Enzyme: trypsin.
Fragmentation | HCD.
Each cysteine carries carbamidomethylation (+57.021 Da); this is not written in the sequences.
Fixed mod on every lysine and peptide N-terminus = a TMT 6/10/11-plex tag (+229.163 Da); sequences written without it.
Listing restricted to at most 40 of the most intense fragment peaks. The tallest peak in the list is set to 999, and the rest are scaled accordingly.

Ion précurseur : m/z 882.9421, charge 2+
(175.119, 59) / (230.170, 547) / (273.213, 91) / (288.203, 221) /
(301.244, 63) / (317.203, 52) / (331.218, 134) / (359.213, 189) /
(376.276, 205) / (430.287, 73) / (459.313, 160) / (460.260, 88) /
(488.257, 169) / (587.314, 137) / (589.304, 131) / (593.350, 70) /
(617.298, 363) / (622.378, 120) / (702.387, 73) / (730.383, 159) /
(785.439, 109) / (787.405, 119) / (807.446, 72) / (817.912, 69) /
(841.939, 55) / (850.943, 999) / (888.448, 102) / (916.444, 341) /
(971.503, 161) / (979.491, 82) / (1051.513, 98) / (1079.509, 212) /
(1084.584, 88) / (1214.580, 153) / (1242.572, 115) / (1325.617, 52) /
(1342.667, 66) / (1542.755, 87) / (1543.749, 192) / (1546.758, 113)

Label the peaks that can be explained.
230.170 tag ion, 331.218 a1, 359.213 b1, 376.276 y1, 459.313 y2-CH4SO, 460.260 a2, 488.257 b2, 589.304 a3, 617.298 b3, 622.378 y3-CH4SO, 702.387 a4, 730.383 b4, 785.439 y4-CH4SO, 787.405 b5, 850.943 parent-CH4SO++, 888.448 a6, 916.444 b6, 971.503 y6-CH4SO, 1051.513 a7, 1079.509 b7, 1084.584 y7-CH4SO, 1214.580 a8, 1242.572 b8, 1325.617 b9-CH4SO, 1342.667 y9-CH4SO

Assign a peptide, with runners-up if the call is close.
EEELGEYYM[+15.9949]K
Assignment confidence: confident, 99%
Alternatives: none found

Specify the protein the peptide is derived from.
Transcription elongation factor SPT5 (SUPT5H, O00267, Homo sapiens), residues 134 to 143 (other genes whose proteins hold it: 1).

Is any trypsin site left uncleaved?
Zero missed sites.

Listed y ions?
y1.